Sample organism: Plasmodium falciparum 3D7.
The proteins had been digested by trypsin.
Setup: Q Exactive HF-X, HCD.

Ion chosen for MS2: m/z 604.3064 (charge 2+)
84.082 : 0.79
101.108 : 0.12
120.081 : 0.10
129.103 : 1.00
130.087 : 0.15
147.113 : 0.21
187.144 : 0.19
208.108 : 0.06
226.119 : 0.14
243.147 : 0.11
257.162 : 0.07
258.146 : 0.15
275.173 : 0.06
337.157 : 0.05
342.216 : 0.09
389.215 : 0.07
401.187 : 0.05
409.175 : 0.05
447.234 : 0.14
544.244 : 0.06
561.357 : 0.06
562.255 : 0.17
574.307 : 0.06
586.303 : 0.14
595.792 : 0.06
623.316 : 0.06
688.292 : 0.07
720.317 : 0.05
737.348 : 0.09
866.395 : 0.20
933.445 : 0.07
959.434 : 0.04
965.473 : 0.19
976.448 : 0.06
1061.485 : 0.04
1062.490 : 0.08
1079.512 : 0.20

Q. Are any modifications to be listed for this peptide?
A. No modification to report.

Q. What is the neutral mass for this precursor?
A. Evaluating 2 × (m/z − 1.00728) gives 1206.598 Da.

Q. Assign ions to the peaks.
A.
- y1, 147.113
- y2, 275.173
- y3, 389.215
- y5, 623.316
- y6, 737.348
- y7, 866.395
- y8, 965.473
- y9, 1079.512
- b2, 243.147
- b3, 342.216
- b8, 933.445
- b9, 1061.485
- y1-H2O, 129.103
- y1-NH3, 130.087
- y2-H2O, 257.162
- y2-NH3, 258.146
- y6-NH3, 720.317
- y9-NH3, 1062.490
- b2-NH3, 226.119
- a1, 101.108
- precursor-NH3^2, 595.792
- immonium K-NH3, 84.082
- immonium F, 120.081

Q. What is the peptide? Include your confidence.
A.
#1 KNVENSFNQK, 0.99

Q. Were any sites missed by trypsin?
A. 1; cleavage was missed after K1.